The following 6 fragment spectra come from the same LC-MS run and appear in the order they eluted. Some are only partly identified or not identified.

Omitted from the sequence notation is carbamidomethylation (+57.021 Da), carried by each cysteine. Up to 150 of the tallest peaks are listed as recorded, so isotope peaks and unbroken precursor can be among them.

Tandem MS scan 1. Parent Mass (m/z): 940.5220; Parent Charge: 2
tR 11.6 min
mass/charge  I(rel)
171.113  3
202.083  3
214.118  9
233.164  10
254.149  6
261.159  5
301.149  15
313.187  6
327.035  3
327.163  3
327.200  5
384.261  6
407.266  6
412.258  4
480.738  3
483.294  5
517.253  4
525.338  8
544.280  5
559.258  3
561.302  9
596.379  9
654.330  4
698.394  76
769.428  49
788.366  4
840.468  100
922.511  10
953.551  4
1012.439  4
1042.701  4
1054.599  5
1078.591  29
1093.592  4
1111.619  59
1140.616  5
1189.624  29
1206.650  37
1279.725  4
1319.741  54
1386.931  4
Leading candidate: LFSNVIQGVCILEFLK
Confidence: 90%
Mods: only the fixed ones
Elemental formula: C88H142N20O23S
Precursor mass error: +0.9 ppm
Bond coverage: 6 of 15
Residues whose order the peaks leave open: L1-F2, S3-V5, G8-V9, C10-E13, F14-K16
Fragment ions:
- a2, 233.164
- b2, 261.159
- internal SNV, 301.149
- internal NVI, 327.200
- y3, 407.266
- b5-NH3, 544.280
- b5, 561.302
- y7, 922.511
- y9, 1078.591
- y10-NH3, 1189.624
- y10, 1206.650
- y11, 1319.741

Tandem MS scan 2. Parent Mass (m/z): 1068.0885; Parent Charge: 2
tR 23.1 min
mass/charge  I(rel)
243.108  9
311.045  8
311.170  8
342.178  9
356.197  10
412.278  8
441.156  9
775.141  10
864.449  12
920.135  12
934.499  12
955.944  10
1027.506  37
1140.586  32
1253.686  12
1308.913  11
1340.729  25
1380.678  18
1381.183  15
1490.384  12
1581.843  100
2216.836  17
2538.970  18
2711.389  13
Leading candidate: QNVVLGALSIIYPLYMGGAR
Confidence: 45%
Runners-up: QNVVIGALSIIYPLYMGGAR (45%)
Fragment ions, assuming the first:
- b2, 243.108
- b3, 342.178
- y8, 864.449
- y9, 1027.506
- y10, 1140.586
- y11, 1253.686
- y12, 1340.729
- y15, 1581.843

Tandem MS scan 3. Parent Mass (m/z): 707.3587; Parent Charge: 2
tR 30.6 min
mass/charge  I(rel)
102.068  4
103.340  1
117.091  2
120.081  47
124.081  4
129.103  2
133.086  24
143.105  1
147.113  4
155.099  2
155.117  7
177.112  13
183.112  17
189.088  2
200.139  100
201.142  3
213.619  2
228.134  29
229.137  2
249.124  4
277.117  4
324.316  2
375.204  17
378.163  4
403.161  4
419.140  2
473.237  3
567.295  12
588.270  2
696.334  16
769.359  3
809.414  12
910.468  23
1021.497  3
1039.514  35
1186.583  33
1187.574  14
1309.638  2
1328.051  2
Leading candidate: NLFETIECFLK
Confidence: 99%
Mods: only the fixed ones
Elemental formula: C65H100N14O19S
Precursor mass error: +1.3 ppm
Bond coverage: 7 of 10
Residues whose order the peaks leave open: N1-L2, C8-L10
Fragment ions:
- immonium F, 120.081
- y1-H2O, 129.103
- y1, 147.113
- a2, 200.139
- a2 iso1, 201.142
- b2, 228.134
- b2 iso1, 229.137
- internal FE-CO, 249.124
- internal FE, 277.117
- b3, 375.204
- internal FET, 378.163
- internal IEC, 403.161
- y4, 567.295
- b5-NH3, 588.270
- y5, 696.334
- y6, 809.414
- y7, 910.468
- y8-H2O, 1021.497
- y8, 1039.514
- y9, 1186.583

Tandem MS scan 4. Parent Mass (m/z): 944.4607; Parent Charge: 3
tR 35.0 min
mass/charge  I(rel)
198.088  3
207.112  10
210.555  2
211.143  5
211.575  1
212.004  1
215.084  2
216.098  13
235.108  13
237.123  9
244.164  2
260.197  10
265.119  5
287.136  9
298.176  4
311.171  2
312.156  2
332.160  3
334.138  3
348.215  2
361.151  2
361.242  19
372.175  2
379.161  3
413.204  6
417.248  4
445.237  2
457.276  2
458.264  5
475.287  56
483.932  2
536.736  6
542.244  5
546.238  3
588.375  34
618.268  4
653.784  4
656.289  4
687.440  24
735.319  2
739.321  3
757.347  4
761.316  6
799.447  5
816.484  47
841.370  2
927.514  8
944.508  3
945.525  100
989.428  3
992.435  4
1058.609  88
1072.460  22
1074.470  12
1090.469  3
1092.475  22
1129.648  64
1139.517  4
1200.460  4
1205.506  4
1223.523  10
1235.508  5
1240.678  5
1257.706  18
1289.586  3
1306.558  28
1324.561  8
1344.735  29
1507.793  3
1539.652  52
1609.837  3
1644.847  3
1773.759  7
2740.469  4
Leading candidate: YAPLSDENTTMTYSQALEEVLNTLK
Confidence: 99%
Mods: none
Elemental formula: C123H195N29O45S
Precursor mass error: +0.7 ppm
Bond coverage: 16 of 24
Residues whose order the peaks leave open: Y1-A2, S5-T10, L17-E18, L24-K25
Fragment ions:
- internal NT-H2O, 198.088
- a2, 207.112
- internal PL, 211.143
- internal NT, 216.098
- b2, 235.108
- internal TY-CO, 237.123
- y2, 260.197
- internal TY, 265.119
- internal SQA, 287.136
- internal PLS, 298.176
- b3, 332.160
- internal YSQ-H2O, 361.151
- y3, 361.242
- internal LEE, 372.175
- internal YSQ, 379.161
- internal PLSD, 413.204
- a4, 417.248
- b4, 445.237
- y4-H2O, 457.276
- y4-NH3, 458.264
- y4, 475.287
- internal PLSDE, 542.244
- y5, 588.375
- internal PLSDEN, 656.289
- y6, 687.440
- y7-NH3, 799.447
- y7, 816.484
- y8-H2O, 927.514
- y9, 1058.609
- b10-H2O, 1074.470
- b10, 1092.475
- y10, 1129.648
- b11-H2O, 1205.506
- b11, 1223.523
- y11-NH3, 1240.678
- y11, 1257.706
- b12-H2O, 1306.558
- b12, 1324.561
- y12, 1344.735
- y13, 1507.793
- b16, 1773.759

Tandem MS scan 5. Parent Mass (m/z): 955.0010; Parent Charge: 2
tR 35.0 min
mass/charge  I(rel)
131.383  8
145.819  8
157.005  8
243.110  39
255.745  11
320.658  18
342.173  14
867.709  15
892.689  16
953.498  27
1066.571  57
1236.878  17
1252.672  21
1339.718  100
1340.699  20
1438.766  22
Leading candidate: NLNEVSSVINDTISYLK
Confidence: 90%
Mods: none
Elemental formula: C83H137N21O30
Precursor mass error: +1.8 ppm
Bond coverage: 5 of 16
Residues whose order the peaks leave open: N1-N3, S7-V8, I9-K17
Fragment ions:
- b3, 342.173
- y9, 1066.571
- y11, 1252.672
- y12, 1339.718
- y13, 1438.766

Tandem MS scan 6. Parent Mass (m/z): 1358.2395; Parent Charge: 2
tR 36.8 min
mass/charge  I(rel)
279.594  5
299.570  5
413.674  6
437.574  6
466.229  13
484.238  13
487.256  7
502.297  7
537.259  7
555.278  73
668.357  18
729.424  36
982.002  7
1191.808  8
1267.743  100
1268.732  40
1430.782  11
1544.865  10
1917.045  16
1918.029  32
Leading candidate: QVSSVALNPFELYPQSLINLNIQK
Confidence: 60%
Runners-up: something unlisted (40%)
Fragment ions:
- b5-NH3, 484.238
- internal PFEL, 487.256
- y4, 502.297
- b6-NH3, 555.278
- b7-NH3, 668.357
- y6, 729.424
- y11, 1267.743
- y16, 1917.045

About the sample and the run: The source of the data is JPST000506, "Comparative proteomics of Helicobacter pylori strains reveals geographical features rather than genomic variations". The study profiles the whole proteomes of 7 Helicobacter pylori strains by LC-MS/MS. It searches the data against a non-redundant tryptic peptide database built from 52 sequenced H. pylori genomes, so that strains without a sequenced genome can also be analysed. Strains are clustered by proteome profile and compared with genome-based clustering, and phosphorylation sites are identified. Experimental condition: organism: Helicobacter pylori. The protease here was trypsin.